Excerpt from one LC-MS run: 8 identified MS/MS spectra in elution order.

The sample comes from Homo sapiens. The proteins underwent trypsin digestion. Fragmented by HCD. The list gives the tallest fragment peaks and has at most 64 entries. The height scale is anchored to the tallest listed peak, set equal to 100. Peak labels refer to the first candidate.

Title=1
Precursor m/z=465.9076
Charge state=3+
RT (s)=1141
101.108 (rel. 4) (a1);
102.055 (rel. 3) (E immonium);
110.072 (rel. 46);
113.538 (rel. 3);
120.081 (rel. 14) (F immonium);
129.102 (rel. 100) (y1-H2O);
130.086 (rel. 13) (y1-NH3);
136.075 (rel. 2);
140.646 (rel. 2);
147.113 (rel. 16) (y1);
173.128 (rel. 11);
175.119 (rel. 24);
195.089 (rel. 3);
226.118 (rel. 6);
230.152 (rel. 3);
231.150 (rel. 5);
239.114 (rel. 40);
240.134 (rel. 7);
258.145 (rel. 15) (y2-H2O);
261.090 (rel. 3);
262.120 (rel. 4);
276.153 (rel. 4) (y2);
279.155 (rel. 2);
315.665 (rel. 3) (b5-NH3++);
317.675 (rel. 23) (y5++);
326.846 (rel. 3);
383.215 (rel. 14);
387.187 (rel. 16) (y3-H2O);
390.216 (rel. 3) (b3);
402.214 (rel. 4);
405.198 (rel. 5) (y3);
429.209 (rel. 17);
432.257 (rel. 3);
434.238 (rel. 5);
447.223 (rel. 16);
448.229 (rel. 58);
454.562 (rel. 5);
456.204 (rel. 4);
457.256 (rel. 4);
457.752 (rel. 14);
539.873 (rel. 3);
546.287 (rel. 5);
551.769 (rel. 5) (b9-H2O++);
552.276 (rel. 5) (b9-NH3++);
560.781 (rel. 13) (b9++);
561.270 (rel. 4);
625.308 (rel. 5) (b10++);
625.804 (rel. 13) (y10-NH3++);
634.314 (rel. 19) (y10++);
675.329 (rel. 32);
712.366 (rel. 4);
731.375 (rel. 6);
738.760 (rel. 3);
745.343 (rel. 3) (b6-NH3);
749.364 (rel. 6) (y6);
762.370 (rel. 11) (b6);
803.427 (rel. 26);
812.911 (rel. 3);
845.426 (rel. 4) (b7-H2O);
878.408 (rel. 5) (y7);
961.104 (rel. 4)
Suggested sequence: KFNKEDTKEEK [99%]
Explained intensity: 43%; Cleavages seen: 8 of 10; Taxon: Homo sapiens

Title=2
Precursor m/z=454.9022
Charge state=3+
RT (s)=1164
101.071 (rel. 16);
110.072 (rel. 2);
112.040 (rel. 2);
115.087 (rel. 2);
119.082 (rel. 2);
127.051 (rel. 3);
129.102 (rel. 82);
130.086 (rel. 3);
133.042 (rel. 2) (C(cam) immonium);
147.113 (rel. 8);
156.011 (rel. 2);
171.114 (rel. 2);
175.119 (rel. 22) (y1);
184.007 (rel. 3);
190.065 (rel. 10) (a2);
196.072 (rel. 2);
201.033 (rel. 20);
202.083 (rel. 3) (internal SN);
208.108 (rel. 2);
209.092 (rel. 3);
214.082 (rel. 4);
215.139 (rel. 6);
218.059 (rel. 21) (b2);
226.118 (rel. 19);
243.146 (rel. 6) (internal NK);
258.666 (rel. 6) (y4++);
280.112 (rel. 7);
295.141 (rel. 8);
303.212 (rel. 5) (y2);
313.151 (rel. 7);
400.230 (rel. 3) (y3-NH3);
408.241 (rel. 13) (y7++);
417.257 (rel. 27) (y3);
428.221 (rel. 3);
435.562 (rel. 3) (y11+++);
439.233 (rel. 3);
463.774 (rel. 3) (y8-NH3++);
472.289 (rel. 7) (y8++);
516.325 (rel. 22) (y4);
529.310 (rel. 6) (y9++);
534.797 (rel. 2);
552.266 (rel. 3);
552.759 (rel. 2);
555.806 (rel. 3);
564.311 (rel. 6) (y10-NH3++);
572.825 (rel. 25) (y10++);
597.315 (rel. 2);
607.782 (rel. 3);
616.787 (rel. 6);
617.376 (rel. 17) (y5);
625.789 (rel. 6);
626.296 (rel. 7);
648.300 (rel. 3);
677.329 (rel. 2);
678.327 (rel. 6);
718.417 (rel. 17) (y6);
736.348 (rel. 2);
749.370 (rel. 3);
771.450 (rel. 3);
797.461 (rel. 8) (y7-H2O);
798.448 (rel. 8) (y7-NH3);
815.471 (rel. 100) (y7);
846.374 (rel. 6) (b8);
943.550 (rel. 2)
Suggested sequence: GC(+57.02)SNKPTTVNKR as its M+1 isotope [90%]
Explained intensity: 57%; Cleavages seen: 11 of 11; Taxon: Homo sapiens

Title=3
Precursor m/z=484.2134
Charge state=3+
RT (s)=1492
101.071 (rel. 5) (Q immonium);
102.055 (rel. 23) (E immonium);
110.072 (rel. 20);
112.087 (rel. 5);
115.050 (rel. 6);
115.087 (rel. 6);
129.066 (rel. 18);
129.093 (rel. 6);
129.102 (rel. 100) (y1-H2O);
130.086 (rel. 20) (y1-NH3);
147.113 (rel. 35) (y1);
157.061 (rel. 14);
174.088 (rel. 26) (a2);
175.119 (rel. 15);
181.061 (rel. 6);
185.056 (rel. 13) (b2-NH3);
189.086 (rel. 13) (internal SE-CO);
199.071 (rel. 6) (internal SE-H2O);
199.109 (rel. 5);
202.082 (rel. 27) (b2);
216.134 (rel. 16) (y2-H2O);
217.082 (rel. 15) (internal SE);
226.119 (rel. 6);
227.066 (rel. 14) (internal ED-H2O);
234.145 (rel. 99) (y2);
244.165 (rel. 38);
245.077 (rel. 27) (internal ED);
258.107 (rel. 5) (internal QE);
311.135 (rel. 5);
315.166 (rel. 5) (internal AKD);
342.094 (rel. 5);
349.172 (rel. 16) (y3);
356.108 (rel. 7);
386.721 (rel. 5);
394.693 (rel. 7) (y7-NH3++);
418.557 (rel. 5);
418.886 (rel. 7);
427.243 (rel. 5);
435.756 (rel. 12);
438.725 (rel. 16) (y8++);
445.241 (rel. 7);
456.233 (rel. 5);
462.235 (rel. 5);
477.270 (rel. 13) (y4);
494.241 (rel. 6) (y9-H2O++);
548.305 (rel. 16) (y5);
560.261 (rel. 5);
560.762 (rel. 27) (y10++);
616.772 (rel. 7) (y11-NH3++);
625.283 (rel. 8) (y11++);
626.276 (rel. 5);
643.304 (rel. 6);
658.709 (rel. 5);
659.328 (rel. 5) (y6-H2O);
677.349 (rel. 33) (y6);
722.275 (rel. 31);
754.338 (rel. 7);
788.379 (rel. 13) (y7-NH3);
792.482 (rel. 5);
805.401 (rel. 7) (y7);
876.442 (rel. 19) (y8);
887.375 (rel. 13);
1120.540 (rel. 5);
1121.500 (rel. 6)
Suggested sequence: NSEDEAQEAKDSK [99%]
Explained intensity: 68%; Cleavages seen: 10 of 12; Taxon: Homo sapiens

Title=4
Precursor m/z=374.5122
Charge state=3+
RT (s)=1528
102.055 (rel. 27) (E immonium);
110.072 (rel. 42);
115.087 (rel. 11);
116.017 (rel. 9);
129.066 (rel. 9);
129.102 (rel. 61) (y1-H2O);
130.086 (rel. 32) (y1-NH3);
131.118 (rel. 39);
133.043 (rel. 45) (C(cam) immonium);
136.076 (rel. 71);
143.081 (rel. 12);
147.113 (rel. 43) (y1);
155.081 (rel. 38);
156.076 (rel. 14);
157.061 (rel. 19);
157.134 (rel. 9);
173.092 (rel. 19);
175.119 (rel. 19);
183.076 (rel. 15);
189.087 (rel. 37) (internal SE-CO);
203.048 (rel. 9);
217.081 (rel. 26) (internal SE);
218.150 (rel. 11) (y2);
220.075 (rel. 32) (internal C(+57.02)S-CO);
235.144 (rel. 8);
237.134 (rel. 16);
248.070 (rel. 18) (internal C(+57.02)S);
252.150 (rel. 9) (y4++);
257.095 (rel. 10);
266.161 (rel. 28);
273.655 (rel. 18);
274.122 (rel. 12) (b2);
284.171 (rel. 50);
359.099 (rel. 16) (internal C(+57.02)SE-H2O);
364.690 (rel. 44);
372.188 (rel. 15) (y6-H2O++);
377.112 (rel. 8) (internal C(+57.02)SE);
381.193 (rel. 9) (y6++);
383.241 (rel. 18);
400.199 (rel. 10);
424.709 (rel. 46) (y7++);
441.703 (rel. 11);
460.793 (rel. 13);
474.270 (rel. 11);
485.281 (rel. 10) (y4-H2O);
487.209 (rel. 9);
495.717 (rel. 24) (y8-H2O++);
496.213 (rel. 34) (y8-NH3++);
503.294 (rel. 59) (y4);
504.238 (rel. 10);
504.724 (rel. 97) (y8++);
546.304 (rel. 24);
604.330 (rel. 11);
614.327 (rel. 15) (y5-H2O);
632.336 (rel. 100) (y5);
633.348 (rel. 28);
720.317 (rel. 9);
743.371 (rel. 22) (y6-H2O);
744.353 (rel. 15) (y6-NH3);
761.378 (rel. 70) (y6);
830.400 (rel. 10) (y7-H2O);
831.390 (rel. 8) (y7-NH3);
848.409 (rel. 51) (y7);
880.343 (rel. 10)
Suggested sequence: IC(+57.02)SEEERAK [99%]
Explained intensity: 59%; Cleavages seen: 7 of 8; Taxon: Homo sapiens

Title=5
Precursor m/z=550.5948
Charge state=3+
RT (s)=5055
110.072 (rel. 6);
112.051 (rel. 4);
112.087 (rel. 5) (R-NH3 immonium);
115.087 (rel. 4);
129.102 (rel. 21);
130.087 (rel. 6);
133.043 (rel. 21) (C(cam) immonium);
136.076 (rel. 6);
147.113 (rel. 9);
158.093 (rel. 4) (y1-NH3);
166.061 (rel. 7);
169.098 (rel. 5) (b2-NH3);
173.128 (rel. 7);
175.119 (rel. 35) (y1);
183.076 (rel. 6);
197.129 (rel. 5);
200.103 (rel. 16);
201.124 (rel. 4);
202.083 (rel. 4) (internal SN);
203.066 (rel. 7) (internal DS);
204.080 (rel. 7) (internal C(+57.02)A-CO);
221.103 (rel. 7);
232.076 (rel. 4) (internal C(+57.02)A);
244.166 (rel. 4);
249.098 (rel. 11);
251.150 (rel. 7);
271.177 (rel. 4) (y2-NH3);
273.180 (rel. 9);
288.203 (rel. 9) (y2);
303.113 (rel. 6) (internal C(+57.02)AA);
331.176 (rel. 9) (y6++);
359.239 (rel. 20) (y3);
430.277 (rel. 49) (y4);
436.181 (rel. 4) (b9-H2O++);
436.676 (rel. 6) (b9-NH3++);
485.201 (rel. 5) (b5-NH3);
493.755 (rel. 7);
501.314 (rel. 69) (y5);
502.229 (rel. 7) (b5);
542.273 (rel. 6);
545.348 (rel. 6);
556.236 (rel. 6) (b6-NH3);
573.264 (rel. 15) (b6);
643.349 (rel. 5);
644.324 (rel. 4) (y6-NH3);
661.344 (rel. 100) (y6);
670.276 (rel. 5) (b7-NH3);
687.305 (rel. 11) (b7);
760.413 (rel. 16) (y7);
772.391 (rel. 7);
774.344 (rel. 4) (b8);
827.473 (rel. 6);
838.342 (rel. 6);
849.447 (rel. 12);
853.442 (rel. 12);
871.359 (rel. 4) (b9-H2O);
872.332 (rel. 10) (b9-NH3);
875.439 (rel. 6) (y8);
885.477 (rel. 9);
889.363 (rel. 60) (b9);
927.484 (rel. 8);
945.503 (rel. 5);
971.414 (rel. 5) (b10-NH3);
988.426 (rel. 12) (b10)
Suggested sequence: KGDSNANSDVC(+57.02)AAALR as its M+1 isotope [90%]
Explained intensity: 70%; Cleavages seen: 11 of 15; Taxon: Homo sapiens

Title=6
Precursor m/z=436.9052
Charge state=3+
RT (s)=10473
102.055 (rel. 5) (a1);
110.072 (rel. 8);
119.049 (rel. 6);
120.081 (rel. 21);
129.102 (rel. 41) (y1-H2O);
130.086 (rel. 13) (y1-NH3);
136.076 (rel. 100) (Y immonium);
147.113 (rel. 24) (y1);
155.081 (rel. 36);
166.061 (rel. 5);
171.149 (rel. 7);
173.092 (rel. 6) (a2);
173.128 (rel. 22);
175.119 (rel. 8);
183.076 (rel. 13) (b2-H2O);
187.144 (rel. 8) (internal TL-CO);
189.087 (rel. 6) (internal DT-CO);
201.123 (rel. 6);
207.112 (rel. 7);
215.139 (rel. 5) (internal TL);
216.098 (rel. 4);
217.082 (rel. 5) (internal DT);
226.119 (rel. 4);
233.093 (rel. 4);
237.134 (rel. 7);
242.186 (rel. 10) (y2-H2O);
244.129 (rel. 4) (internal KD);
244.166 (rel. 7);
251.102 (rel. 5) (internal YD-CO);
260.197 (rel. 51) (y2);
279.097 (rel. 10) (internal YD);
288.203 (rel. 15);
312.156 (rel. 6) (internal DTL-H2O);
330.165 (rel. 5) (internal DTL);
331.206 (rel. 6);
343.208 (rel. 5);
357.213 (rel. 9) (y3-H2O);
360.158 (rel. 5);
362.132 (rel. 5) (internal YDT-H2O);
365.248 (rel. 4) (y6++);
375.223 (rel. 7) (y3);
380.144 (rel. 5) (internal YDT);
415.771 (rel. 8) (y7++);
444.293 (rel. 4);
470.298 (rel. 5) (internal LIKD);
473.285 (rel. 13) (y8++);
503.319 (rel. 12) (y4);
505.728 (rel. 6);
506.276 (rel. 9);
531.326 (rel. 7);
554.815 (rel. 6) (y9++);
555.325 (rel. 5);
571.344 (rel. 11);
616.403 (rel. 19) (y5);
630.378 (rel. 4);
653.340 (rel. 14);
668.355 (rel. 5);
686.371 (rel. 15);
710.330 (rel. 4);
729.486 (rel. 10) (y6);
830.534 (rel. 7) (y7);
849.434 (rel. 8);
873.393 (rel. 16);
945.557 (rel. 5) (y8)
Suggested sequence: EAYDTLIKDLK [99%]
Explained intensity: 60%; Cleavages seen: 9 of 10; Taxon: Homo sapiens

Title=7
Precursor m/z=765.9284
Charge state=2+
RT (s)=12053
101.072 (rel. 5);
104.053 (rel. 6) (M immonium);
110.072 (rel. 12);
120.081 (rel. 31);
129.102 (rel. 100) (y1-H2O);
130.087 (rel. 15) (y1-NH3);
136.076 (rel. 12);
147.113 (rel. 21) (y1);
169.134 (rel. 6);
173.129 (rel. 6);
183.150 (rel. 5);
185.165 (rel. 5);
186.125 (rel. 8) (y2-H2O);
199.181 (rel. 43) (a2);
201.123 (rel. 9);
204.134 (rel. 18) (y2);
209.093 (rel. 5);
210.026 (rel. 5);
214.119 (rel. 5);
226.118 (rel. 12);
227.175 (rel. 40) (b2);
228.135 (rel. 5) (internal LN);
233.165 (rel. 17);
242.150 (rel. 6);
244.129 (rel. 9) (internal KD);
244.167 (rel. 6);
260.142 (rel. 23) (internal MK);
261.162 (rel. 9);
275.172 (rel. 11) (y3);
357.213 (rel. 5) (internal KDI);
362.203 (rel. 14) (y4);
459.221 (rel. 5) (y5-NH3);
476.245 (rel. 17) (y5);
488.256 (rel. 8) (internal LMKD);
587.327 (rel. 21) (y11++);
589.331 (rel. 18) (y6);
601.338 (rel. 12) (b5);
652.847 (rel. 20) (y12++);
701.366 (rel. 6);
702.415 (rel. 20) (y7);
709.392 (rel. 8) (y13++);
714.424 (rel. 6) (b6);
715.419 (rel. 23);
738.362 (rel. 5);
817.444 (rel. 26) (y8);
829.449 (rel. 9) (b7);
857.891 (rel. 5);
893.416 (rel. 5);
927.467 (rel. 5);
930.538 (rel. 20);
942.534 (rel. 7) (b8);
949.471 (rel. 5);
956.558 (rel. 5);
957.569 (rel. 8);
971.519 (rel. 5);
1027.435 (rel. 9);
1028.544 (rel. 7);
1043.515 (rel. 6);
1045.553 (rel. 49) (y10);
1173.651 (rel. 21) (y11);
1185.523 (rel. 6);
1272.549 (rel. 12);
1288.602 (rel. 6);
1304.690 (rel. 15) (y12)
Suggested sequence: ILMKDIDILNSAGK [99%]
Explained intensity: 66%; Cleavages seen: 13 of 13; Taxon: Homo sapiens

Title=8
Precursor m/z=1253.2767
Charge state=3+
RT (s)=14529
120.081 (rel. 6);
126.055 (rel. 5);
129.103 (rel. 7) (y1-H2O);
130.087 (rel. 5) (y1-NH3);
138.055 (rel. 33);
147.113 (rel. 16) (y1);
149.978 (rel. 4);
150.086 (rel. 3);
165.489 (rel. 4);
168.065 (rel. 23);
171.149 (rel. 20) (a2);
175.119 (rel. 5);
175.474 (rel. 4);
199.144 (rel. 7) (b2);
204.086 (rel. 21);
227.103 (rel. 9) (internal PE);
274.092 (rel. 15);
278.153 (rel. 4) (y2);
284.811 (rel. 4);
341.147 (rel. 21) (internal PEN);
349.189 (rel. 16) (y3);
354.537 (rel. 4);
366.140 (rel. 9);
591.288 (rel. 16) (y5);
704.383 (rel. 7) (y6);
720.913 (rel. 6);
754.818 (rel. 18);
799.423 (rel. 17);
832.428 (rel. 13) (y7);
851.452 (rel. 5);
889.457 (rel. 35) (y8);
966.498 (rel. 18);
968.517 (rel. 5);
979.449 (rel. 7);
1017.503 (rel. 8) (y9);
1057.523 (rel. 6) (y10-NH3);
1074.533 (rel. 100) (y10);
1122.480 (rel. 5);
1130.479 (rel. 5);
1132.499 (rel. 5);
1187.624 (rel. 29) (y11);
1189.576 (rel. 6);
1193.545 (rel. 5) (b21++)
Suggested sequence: VVPENLGLQEGTHELC(+57.02)YNTAC(+57.02)ALIGQGQLNQAMK as its M+1 isotope [90%]
Explained intensity: 58%; Cleavages seen: 12 of 33; Taxon: Homo sapiens